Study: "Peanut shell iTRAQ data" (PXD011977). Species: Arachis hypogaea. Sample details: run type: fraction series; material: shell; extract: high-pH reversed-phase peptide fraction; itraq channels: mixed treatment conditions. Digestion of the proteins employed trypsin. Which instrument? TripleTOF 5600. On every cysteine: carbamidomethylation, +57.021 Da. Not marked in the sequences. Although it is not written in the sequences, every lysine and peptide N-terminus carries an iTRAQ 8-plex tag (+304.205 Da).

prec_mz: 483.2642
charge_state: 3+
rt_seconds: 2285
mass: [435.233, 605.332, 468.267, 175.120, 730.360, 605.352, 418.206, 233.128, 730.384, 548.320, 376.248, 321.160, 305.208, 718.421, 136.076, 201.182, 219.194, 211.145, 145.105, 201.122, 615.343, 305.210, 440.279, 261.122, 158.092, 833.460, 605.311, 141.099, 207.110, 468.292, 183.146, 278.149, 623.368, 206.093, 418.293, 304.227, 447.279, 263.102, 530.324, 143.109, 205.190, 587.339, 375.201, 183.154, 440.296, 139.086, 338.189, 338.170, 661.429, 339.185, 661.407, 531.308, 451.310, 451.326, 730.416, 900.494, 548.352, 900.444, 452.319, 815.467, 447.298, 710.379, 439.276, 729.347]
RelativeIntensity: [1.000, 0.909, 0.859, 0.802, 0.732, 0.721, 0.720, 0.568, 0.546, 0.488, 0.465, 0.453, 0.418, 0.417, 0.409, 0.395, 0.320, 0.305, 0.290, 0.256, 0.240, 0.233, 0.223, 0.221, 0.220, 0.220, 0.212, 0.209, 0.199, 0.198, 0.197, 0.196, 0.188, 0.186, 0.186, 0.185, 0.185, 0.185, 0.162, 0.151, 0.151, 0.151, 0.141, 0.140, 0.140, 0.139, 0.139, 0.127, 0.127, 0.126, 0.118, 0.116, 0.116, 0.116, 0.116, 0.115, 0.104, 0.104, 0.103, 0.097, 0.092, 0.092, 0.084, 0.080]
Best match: YFDLGLPYR
Confidence: firm
Other contenders: none found
Modified residues: only the fixed ones; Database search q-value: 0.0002; Taxon: Arachis hypogaea; Measured neutral mass: 1446.771 Da; Residues whose order the peaks leave open: none
Peak annotations:
m/z 136.076: Y immonium
m/z 158.092: y1-NH3
m/z 175.120: y1
m/z 183.146: internal LP-CO
m/z 211.145: internal LP
m/z 233.128: internal PY-CO
m/z 261.122: internal PY
m/z 263.102: internal FD
m/z 305.210: intact tag
m/z 321.160: y2-NH3
m/z 338.189: y2
m/z 418.206: y3-NH3
m/z 435.233: y3
m/z 440.279: a1
m/z 468.267: b1
m/z 531.308: y4-NH3
m/z 548.320: y4
m/z 587.339: a2
m/z 605.332: y5
m/z 615.343: b2
m/z 718.421: y6
m/z 730.360: b3
m/z 815.467: y7-H2O
m/z 833.460: y7
m/z 900.494: b5